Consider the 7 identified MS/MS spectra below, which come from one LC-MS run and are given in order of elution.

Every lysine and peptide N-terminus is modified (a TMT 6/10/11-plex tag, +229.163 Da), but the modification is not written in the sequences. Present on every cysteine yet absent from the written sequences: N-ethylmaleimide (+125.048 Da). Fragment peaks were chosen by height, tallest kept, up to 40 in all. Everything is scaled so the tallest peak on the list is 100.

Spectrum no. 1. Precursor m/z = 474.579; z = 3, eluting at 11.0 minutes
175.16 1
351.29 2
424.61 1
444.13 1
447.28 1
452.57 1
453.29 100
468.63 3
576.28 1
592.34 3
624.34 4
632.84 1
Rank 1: RWEGVNM[Oxidation]ER [90%]
Protein match: Electron transfer flavoprotein-ubiquinone oxidoreductase, mitochondrial (Etfdh, Q921G7)
Interpreted peaks: 468.63 [parent-H2O^3+]; 624.34 [b8^2+]

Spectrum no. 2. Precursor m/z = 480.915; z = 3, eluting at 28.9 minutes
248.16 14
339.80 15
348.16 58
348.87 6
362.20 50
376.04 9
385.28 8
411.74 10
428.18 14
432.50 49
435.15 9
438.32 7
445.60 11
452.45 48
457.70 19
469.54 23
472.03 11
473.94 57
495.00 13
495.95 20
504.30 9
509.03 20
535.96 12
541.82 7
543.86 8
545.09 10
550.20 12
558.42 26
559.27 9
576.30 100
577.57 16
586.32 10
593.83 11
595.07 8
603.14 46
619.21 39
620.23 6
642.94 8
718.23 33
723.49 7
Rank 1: LGWHVDCTR [95%]
Protein match: Membrane progesterone receptor epsilon (Paqr9, Q6TCG2)
Interpreted peaks: 348.16 [y7^3+]; 362.20 [b4^2+]; 411.74 [b5^2+]; 428.18 [y6^2+]; 469.54 [b6^2+]; 504.30 [y3]; 550.20 [y8^2+]; 558.42 [a3]; 586.32 [b3]; 619.21 [y4]; 620.23 [y4 isotope]; 718.23 [y5]; 723.49 [b4]

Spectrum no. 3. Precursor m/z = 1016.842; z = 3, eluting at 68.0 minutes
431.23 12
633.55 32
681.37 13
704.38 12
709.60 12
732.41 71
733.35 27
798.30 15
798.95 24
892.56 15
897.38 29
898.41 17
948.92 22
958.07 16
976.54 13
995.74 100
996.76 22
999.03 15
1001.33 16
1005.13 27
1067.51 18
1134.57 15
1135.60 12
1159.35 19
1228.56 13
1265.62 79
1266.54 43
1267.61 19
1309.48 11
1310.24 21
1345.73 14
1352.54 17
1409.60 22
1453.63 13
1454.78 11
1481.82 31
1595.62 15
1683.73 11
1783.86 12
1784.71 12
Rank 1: YEPIPFSASMNESTPTGITDHIAQGR [90%]
Protein match: Isoform 3 of OCIA domain-containing protein 1 (Ociad1, Q9CRD0-3)
Interpreted peaks: 431.23 [y4]; 633.55 [y12^2+]; 681.37 [y6]; 704.38 [a4]; 732.41 [b4]; 733.35 [b4 isotope]; 798.30 [b12^2+]; 892.56 [b14^2+]; 897.38 [y8]; 898.41 [y8 isotope]; 948.92 [y18-H2O^2+]; 958.07 [y18^2+]; 976.54 [b6]; 1067.51 [y10]; 1134.57 [b8]; 1135.60 [b8 isotope]; 1159.35 [y22^2+]; 1265.62 [y12]; 1266.54 [y12 isotope]; 1309.48 [b22^2+]; 1352.54 [b10]; 1409.60 [b24^2+]; 1453.63 [y14]; 1454.78 [y14 isotope]; 1595.62 [b12]; 1783.86 [b14]; 1784.71 [b14 isotope]

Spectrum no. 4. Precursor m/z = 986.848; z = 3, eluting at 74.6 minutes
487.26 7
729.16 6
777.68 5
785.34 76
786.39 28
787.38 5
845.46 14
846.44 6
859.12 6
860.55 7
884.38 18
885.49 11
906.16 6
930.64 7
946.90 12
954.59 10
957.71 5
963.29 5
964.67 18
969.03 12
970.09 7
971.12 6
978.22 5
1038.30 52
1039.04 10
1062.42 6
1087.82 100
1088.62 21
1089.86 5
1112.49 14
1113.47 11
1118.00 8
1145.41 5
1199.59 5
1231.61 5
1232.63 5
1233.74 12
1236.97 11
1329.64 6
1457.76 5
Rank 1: AANPDFPAVSSGIYVQEVVPNSPSQR [90%]
Protein match: Serine protease HTRA3 (Htra3, Q9D236)
Interpreted peaks: 487.26 [y4]; 785.34 [y7]; 786.39 [y7 isotope]; 845.46 [b6]; 846.44 [b6 isotope]; 884.38 [y8]; 885.49 [y8 isotope]; 964.67 [y18-H2O^2+]; 1038.30 [b18^2+]; 1087.82 [b19^2+]; 1112.49 [y10 or b9]; 1199.59 [b10]; 1236.97 [y23^2+ or b22^2+]; 1329.64 [y25^2+]

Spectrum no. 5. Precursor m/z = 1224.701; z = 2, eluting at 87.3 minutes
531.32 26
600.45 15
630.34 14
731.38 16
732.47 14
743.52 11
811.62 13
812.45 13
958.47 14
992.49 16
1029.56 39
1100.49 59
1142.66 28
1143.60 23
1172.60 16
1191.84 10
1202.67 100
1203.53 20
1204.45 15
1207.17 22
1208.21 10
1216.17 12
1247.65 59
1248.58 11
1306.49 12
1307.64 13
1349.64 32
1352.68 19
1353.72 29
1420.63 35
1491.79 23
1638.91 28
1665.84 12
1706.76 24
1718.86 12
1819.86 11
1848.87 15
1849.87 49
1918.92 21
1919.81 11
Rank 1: LVGTPNPSTPLPNTVPQFIAR [90%]
Protein match: RNA-binding protein with multiple splicing (Rbpms, Q9WVB0)
Interpreted peaks: 600.45 [b4]; 731.38 [y6]; 811.62 [b6]; 1142.66 [y10]; 1143.60 [y10 isotope]; 1306.49 [b11]; 1307.64 [b11 isotope]; 1352.68 [y12]; 1848.87 [y17]

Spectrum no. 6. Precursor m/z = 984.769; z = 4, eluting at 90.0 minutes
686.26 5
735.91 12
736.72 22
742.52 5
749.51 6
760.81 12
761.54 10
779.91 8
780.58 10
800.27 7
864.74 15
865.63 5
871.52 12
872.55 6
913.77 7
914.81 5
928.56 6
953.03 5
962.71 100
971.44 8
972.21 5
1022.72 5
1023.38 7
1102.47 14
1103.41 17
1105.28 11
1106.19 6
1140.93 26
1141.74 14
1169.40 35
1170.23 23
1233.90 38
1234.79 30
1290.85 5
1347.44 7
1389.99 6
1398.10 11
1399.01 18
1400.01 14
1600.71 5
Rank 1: GDINIEGPSMNIEGPELNVECPEGSLKGPK [90%]
Protein match: AHNAK nucleoprotein (Ahnak, E9Q616)
Interpreted peaks: 686.26 [y9^2+]; 735.91 [b12^2+]; 742.52 [b5]; 760.81 [y16^3+]; 779.91 [y17^3+]; 864.74 [y11^2+]; 871.52 [b6]; 872.55 [b6 isotope]; 928.56 [b7]; 971.44 [y22^3+ or y13^2+]; 1022.72 [y24^3+]; 1103.41 [y26^3+]; 1105.28 [b19^2+]; 1140.93 [y16^2+]; 1169.40 [y17^2+]; 1233.90 [y18^2+]; 1347.44 [y20^2+]

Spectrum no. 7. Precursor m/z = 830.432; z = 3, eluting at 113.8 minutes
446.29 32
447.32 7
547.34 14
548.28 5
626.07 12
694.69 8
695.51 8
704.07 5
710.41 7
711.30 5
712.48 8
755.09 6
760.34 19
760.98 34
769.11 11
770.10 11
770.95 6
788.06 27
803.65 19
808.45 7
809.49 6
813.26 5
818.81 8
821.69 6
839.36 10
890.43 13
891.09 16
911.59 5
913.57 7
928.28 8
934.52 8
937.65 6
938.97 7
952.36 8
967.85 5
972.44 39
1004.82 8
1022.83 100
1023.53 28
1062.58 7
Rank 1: TPPEAIALCSSLLEYTPSSR [90%]
Protein match: Glycogen synthase kinase-3 alpha (Gsk3a, Q2NL51)
Interpreted peaks: 446.29 [y4]; 447.32 [y4 isotope]; 547.34 [y5]; 548.28 [y5 isotope]; 626.07 [b9^2+]; 704.07 [b11-H2O^2+]; 710.41 [y6]; 839.36 [y7]; 890.43 [b14^2+]; 934.52 [y8-H2O]; 972.44 [b15^2+]; 1022.83 [b16^2+ or b8]

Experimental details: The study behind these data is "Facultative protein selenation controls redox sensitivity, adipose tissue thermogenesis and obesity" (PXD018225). Sample origin: Mus musculus. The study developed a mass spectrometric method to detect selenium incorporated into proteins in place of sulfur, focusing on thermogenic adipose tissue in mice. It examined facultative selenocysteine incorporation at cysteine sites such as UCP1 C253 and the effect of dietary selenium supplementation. The enzyme used for digestion was trypsin. Run on LTQ Orbitrap Velos, fragmented with CID. Expect fragment mass errors of up to 0.5 m/z.